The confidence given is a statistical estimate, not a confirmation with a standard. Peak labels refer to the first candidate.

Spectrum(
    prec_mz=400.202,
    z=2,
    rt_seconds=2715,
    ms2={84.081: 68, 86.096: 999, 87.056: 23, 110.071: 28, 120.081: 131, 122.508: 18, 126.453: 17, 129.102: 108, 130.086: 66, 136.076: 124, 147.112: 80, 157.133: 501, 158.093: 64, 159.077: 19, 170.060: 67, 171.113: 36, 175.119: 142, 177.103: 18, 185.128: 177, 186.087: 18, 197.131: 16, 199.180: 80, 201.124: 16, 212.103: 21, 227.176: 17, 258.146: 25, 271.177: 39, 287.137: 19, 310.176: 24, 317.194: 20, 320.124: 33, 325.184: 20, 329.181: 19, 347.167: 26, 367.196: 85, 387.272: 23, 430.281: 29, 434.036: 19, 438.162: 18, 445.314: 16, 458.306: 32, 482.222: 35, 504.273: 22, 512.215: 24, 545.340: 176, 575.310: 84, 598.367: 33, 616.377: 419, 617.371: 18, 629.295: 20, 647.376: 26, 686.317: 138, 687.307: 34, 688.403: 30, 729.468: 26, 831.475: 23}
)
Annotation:
84.081 imm. K-NH3
86.096 imm. L/I
120.081 imm. F
129.102 y(1)-H2O
130.086 y(1)-NH3
136.076 imm. Y
147.112 y(1)
171.113 b(2)
310.176 y(2)
320.124 int GFD
367.196 y(3)
482.222 y(4)
629.295 y(5)
686.317 y(6)
Best match: LGFDGYK [confident, 99%]
Chemical formula: C38H54N8O11
Monoisotopic mass: 798.3912 Da
Intensity explained: 44%
Source protein: Glutamate decarboxylase (gadB, Q1LMI1)
Protein positions: 325-331
Organism: Cupriavidus metallidurans
Precursor neutral mass: 798.389 Da

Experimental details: Organism(s): Cupriavidus metallidurans CH34. The sample: medium: Tris-buffered mineral salt medium with sodium gluconate. Digest: trypsin. The fragmentation method was HCD, and the measurements were made on Orbitrap Exploris 480.